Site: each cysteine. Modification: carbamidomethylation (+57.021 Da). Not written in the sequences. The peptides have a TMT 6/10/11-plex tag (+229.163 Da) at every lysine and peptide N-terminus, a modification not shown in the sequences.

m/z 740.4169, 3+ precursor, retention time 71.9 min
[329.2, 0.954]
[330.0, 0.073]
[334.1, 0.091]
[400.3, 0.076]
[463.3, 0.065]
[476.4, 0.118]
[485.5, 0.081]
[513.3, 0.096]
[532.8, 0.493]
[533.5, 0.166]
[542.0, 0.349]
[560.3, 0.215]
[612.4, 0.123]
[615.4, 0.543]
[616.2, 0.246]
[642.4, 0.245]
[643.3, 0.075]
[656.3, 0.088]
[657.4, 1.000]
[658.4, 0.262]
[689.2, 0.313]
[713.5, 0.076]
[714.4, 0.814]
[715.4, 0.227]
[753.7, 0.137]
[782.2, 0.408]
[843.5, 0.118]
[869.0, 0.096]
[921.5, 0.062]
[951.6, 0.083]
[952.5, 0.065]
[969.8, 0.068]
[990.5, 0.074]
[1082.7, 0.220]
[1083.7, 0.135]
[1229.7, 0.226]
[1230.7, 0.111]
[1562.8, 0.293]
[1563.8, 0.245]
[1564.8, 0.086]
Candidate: AVLEPETLFFEGPPSK, probability 0.99
Elemental formula: C99[13C]8H165N19[15N]2O29; Share of listed intensity explained: 85%; Backbone bonds with an ion: 11 of 15; Protein: YdbS-like PH domain-containing protein (PCAL00307_LOCUS20867, A0A7S4ECW5); Protein positions: 67-82; Organism: Pelagomonas calceolata; Observed mass: 2218.229 Da
Explained peaks: y4++ 329.2; b2 400.3; y2 463.3; b7++ or a3 485.5; b3 513.3; b8-H2O++ 532.8; b8++ 542.0; y3 560.3; b9++ 615.4; b4 642.4; b4 iso1 643.3; y4 657.4; y4 iso1 658.4; b10++ 689.2; y5 714.4; y5 iso1 715.4; b11++ 753.7; b12++ 782.2; y6 843.5; b7 969.8; y7 990.5; b8 1082.7; b8 iso1 1083.7; b9 1229.7; b9 iso1 1230.7; b12 1562.8; b12 iso1 1563.8

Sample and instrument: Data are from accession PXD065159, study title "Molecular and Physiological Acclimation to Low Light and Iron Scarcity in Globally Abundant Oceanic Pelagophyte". This sample is of Pelagomonas calceolata origin. Recorded for this sample: strain: CCMP1756; material: cells; medium: Aquil synthetic seawater; mixed conditions: iron replete, deplete and resupply at high and low light, day and night, plus pooled reference; fraction: 10. The enzyme used for digestion was trypsin. Spectra were acquired by CID fragmentation; the instrument was LTQ Orbitrap Velos. MS2 resolution: low (0.5 m/z tolerance).